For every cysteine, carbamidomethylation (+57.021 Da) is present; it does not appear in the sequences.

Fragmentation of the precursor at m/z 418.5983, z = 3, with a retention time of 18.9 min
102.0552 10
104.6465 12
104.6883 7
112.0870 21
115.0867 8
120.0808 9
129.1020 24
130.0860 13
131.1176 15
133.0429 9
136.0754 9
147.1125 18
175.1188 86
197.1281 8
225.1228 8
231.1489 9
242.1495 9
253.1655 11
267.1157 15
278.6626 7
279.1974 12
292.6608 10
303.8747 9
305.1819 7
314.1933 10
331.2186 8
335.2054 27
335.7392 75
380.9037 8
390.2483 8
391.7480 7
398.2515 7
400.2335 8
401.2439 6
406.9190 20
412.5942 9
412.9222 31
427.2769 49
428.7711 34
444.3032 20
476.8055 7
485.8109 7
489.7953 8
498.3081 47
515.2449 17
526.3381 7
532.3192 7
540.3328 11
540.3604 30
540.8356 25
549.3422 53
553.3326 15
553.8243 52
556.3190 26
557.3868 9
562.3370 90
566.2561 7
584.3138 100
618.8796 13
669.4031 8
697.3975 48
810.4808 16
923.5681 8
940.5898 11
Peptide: LQRGEILLRR (firm, 99%)
Monoisotopic mass: 1252.7728 Da
Precursor error: +0.2 ppm
Explained intensity: 62%
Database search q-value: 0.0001
Source protein: Prostaglandin F2 receptor negative regulator (PTGFRN, Q9P2B2)
Residues: 87-96
Organism: Homo sapiens
Precursor neutral mass: 1252.773 Da
Order not shown by the fragments: G4-E5
What each peak is: 102.06 is E immonium; 112.09 is R-NH3 immonium; 175.12 is y1; 225.12 is b2-NH3; 242.15 is b2; 279.20 is y4++; 292.66 is b5++; 314.19 is y2-NH3; 331.22 is y2; 335.74 is y5++; 380.90 is y9+++; 391.75 is y6-NH3++; 398.25 is b3; 412.59 is precursor-H2O+++; 412.92 is precursor-NH3+++; 427.28 is y3-NH3; 428.77 is y7++; 444.30 is y3; 498.31 is y8-NH3++; 540.33 is b9++; 540.36 is y4-NH3; 556.32 is a5; 557.39 is y4; 562.34 is y9-NH3++; 584.31 is b5; 669.40 is a6; 697.40 is b6; 810.48 is b7; 923.57 is b8

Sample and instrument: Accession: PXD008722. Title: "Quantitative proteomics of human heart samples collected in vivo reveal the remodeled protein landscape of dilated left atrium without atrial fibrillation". The sample was obtained from Homo sapiens. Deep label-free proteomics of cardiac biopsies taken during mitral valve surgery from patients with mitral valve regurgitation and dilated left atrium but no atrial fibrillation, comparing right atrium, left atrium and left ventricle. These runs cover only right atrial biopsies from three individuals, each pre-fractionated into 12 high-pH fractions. The sample: material: right atrium biopsy; clinical group: mitral valve regurgitation; fraction: 12. enzyme=trypsin. How were the spectra acquired? On Q Exactive, using HCD.